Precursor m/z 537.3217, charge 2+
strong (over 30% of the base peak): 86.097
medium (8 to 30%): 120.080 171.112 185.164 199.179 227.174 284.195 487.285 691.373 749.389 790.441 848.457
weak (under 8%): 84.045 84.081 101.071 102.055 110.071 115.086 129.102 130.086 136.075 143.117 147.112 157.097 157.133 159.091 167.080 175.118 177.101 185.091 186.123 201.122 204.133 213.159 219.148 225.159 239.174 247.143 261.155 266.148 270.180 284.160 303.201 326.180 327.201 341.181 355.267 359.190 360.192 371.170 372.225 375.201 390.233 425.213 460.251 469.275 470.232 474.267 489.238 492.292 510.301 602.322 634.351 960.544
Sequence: IGLVGFPSVGK (high, 99%)
Modifications: none
Elemental formula: C51H84N12O13
Cleavages seen: 10 of 10
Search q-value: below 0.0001
Protein's organism: Phaeodactylum tricornutum
Residues whose order the peaks leave open: none
Labelled peaks: y1 (147.112) | y2 (204.133) | y3 (303.201) | y4 (390.233) | y5 (487.285) | y6 (634.351) | y7 (691.373) | y8 (790.441) | y10 (960.544) | b2 (171.112) | b3 (284.195) | y1-H2O (129.102) | y1-NH3 (130.086) | y2-H2O (186.123) | y4-H2O (372.225) | y5-H2O (469.275) | a2 (143.117) | VG internal (157.097) | PS-H2O internal (167.080) | PS internal (185.091) | LV-CO internal (185.164) | LV internal (213.159) | PSV-H2O internal (266.148) | GLV internal (270.180) | PSV internal (284.160) | GLVG internal (327.201) | PSVG internal (341.181) | immonium K-NH3 (84.081) | immonium L/I (86.097) | immonium F (120.080)

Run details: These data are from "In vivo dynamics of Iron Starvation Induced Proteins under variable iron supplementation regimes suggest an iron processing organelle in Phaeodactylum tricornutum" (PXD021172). The origin of the sample is Phaeodactylum tricornutum. Recorded for this sample: material: cells. Peptides were generated by digestion with trypsin. Recorded on Q Exactive Plus.